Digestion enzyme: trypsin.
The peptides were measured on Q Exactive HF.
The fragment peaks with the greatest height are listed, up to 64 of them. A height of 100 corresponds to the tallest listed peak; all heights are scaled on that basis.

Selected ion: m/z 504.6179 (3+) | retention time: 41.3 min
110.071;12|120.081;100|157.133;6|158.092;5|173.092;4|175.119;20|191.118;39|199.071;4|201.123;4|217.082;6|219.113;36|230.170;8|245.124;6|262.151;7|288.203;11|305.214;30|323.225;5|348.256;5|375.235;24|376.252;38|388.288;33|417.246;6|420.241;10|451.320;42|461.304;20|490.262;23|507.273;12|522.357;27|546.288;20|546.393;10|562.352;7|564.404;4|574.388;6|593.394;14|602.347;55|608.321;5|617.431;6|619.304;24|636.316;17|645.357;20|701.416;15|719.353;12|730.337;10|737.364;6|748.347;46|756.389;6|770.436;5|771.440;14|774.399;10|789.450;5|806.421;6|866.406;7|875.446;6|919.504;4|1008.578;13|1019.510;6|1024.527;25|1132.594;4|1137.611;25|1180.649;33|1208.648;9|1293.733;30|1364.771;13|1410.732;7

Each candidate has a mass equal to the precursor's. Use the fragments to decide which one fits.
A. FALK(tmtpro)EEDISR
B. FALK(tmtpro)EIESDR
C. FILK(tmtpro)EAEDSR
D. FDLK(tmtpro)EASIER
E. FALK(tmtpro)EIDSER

FALK(tmtpro)EEDISR, listed as A.

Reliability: secure, 99%
Explained peaks: y1 175.12 | y2 262.15 | y3 375.24 | y4 490.26 | y5 619.30 | y6 748.35 | y7 1180.65 | y8 1293.73 | y9 1364.77 | b2 219.11 | b7 1137.61 | y1-17 158.09 | y2-17 245.12 | y6-18 730.34 | a2 191.12 | internal IS 201.12 | internal LK(tmtpro) 546.39 | internal K(tmtpro)E 562.35 | internal ALK(tmtpro) 617.43 | internal K(tmtpro)EED 806.42 | imm(F) 120.08 | cleaved tag 305.21